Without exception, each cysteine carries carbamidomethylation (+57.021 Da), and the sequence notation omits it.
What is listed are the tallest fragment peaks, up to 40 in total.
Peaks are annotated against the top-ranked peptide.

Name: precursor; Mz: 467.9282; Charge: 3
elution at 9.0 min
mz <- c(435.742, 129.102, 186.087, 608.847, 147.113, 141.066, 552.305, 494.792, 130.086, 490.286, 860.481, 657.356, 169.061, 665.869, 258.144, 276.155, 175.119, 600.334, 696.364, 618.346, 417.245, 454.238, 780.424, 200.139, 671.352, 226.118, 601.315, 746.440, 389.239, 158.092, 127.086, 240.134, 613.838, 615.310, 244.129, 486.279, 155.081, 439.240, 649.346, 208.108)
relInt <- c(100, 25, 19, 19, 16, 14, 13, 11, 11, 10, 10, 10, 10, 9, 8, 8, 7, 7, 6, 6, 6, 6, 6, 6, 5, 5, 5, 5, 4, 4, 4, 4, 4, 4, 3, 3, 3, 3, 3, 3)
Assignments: y1 at 147.113, y2 at 276.155, y3 at 389.239, y4 at 490.286, y5 at 618.346, y6 at 746.440, y7 at 860.481, y8++ at 494.792, y9++ at 552.305, y10++ at 608.847, y11++ at 665.869, b2 at 186.087, y1-H2O at 129.102, y1-NH3 at 130.086, y2-H2O at 258.144, y5-H2O at 600.334, y5-NH3 at 601.315, y8-NH3++ at 486.279, y11-NH3++ at 657.356, b2-NH3 at 169.061, a2 at 158.092, DK internal at 244.129
Candidate sequences:
1. ANLDKNKQTLEK 99%
Modified residues: none
Elemental formula: C59H104N18O21
Bond coverage: 11 of 11
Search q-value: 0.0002
From protein: Myosin-11 (MYH11, P35749)

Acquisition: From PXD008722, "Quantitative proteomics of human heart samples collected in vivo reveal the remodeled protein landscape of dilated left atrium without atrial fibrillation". Organism: Homo sapiens. Experimental condition: material: right atrium biopsy; clinical group: mitral valve regurgitation; fraction: 1. The peptides result from digestion with trypsin. Peptides were fragmented with HCD and the spectra were recorded on Q Exactive.